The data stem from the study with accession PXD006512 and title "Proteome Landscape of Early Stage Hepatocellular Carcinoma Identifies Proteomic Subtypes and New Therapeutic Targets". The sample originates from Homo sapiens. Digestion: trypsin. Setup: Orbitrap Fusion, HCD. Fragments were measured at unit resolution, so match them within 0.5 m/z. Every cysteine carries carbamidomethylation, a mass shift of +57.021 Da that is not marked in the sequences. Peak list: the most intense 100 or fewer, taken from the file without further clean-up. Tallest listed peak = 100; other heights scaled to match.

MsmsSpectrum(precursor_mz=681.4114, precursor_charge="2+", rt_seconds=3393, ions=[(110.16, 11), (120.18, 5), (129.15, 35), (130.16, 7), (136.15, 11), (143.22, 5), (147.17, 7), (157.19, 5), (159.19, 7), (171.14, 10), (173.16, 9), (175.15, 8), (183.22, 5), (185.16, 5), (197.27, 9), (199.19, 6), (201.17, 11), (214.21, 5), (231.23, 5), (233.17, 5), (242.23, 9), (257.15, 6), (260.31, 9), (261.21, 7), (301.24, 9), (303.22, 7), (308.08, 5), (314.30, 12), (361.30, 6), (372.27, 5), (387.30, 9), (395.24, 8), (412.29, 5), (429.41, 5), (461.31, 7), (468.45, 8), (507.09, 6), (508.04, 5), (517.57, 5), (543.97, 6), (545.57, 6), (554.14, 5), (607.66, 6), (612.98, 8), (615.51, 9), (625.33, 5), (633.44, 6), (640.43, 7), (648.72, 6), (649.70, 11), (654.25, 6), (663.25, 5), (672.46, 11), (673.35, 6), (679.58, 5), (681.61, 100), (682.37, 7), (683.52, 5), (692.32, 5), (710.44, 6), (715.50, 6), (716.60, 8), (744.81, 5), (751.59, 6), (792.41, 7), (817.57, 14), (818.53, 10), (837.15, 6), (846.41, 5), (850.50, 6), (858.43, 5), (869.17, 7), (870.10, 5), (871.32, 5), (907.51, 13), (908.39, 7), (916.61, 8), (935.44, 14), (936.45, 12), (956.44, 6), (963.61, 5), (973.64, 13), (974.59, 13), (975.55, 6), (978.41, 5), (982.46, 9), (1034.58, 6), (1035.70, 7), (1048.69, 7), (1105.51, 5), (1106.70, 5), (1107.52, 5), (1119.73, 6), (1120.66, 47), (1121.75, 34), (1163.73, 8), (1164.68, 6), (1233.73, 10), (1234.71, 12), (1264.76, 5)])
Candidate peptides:
1. KIFGVTTLDIVR (99%)
PTMs: none | Molecular formula: C63H108N16O17 | Calculated mass: 1360.8078 Da | Precursor mass error: +0.3 ppm | Matched intensity: 23% | Backbone bonds with an ion: 9 of 11 | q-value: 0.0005 | Neutral mass: 1360.808 Da | Peptide ends: one end was not made by the enzyme | Order not shown by the fragments: L8-D9, I10-V11
Peaks accounted for: 120.18 -> immonium F, 157.19 -> y1-H2O, 175.15 -> y1, 214.21 -> a2, 242.23 -> b2, 361.30 -> a3, 372.27 -> b3-NH3, 387.30 -> y3, 615.51 -> y5, 672.46 -> p-H2O^2+, 716.60 -> y6, 817.57 -> y7, 916.61 -> y8, 973.64 -> y9, 1120.66 -> y10, 1121.75 -> y10 isotope, 1233.73 -> y11